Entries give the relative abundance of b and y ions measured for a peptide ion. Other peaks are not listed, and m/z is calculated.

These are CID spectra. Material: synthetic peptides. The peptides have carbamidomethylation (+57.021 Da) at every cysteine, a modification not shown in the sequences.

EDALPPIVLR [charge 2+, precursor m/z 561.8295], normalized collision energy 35
175.119: 1% (y1+);
245.077: 1% (b2+);
288.203: 2% (y2+);
299.208: 1% (y5++);
316.114: 11% (b3+);
347.734: 38% (y6++);
387.271: 4% (y3+);
404.276: 1% (y7++);
429.198: 24% (b4+);
439.795: 1% (y8++);
497.308: 1% (y9++);
500.355: 1% (y4+);
526.251: 1% (b5+);
597.408: 4% (y5+);
623.304: 1% (b6+);
694.461: 100% (y6+);
736.388: 1% (b7+);
807.545: 3% (y7+);
835.456: 1% (b8+);
878.582: 2% (y8+);
948.540: 1% (b9+);
993.609: 1% (y9+)

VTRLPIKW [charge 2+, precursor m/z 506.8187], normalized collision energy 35
201.123: 1% (b2+);
205.097: 17% (y1+);
272.168: 1% (y4++);
284.184: 2% (b5++);
333.192: 13% (y2+);
357.224: 4% (b3+);
404.774: 14% (b7++);
406.761: 1% (y6++);
446.276: 3% (y3+);
457.285: 6% (y7++);
470.309: 8% (b4+);
543.329: 3% (y4+);
567.361: 1% (b5+);
656.413: 2% (y5+);
680.445: 100% (b6+);
808.540: 53% (b7+);
812.514: 2% (y6+);
913.562: 1% (y7+)

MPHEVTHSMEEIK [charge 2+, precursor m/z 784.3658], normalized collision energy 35
260.197: 1% (y2+);
348.163: 2% (b6++);
366.159: 2% (b3+);
389.239: 1% (y3+);
495.202: 1% (b4+);
518.282: 1% (y4+);
525.728: 1% (b9++);
537.268: 1% (y9++);
590.250: 1% (b10++);
594.270: 1% (b5+);
649.323: 1% (y5+);
654.771: 3% (b11++);
670.319: 100% (y11++);
695.318: 3% (b6+);
711.313: 5% (b12++);
718.846: 6% (y12++);
736.355: 5% (y6+);
832.377: 1% (b7+);
873.413: 5% (y7+);
974.461: 7% (y8+);
1050.450: 1% (b9+);
1073.530: 8% (y9+);
1179.492: 2% (b10+);
1202.572: 4% (y10+);
1308.535: 5% (b11+);
1339.631: 1% (y11+)

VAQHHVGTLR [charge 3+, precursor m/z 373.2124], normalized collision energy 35
171.113: 34% (b2+);
175.119: 2% (y1+);
273.174: 18% (y5++);
287.148: 16% (b5++);
288.203: 3% (y2+);
299.171: 4% (b3+);
336.682: 44% (b6++);
341.703: 22% (y6++);
365.193: 7% (b7++);
389.251: 9% (y3+);
410.233: 100% (y7++);
415.717: 9% (b8++);
436.230: 4% (b4+);
446.272: 72% (y4+);
472.259: 1% (b9++);
474.262: 62% (y8++);
545.341: 25% (y5+);
573.289: 24% (b5+);
682.399: 22% (y6+);
819.458: 4% (y7+)

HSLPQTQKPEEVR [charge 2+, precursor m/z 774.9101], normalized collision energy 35
225.098: 5% (b2+);
274.187: 12% (y2+);
338.182: 10% (b3+);
379.214: 1% (y6++);
396.704: 1% (b7++);
403.230: 5% (y3+);
435.235: 1% (b4+);
443.243: 1% (y7++);
493.767: 1% (y8++);
509.277: 1% (b9++);
532.273: 1% (y4+);
557.796: 1% (y9++);
563.294: 2% (b5+);
606.323: 34% (y10++);
629.325: 37% (y5+);
638.320: 1% (b11++);
662.865: 38% (y11++);
664.341: 3% (b6+);
687.854: 1% (b12++);
706.381: 28% (y12++);
757.420: 34% (y6+);
792.400: 5% (b7+);
885.479: 8% (y7+);
920.495: 15% (b8+);
986.527: 9% (y8+);
1017.548: 1% (b9+);
1114.585: 3% (y9+);
1146.590: 4% (b10+);
1211.638: 100% (y10+);
1275.633: 13% (b11+);
1324.722: 10% (y11+);
1374.701: 4% (b12+);
1411.754: 4% (y12+)

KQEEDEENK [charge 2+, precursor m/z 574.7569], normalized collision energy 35
257.161: 11% (b2+);
258.127: 7% (b4++);
260.124: 3% (y4++);
261.156: 35% (y2+);
380.161: 9% (b6++);
382.159: 14% (y6++);
386.203: 17% (b3+);
390.198: 24% (y3+);
446.680: 25% (y7++);
501.704: 60% (b8++);
510.709: 52% (y8++);
515.246: 58% (b4+);
519.241: 36% (y4+);
630.273: 100% (b5+);
634.268: 20% (y5+);
759.316: 8% (b6+);
763.310: 21% (y6+);
888.358: 45% (b7+);
892.353: 54% (y7+);
1002.401: 23% (b8+);
1020.412: 23% (y8+)